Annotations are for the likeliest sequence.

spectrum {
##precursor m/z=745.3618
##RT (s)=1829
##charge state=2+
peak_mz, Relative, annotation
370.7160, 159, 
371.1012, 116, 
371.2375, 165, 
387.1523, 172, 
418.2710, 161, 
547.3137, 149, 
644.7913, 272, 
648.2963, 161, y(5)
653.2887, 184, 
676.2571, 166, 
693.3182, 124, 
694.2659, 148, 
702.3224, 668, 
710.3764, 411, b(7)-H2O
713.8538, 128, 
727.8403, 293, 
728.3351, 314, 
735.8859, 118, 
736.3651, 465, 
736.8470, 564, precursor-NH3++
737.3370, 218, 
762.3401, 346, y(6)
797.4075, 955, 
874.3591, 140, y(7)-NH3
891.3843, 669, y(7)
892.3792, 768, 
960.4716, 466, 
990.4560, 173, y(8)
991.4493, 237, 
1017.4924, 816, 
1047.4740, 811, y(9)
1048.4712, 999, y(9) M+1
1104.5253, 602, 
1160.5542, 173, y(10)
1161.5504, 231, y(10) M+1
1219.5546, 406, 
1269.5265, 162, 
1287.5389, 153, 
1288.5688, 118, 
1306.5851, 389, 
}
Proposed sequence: LSQ[Deamidated]IGVENTEENR
Estimated confidence: 95%
Modifications: deamidation on Q3; Share of listed intensity explained: 34%; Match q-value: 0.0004; Organism: Homo sapiens; Neutral mass: 1488.709 Da; Residues whose order the peaks leave open: L1-Q3, T9-R13

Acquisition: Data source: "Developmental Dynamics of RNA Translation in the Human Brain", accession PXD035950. Biological source: Homo sapiens. Sample conditions: material: cerebral cortex; time: adult. Enzyme used for proteolysis: trypsin. Fragmentation: CID; instrument: LTQ Orbitrap Velos.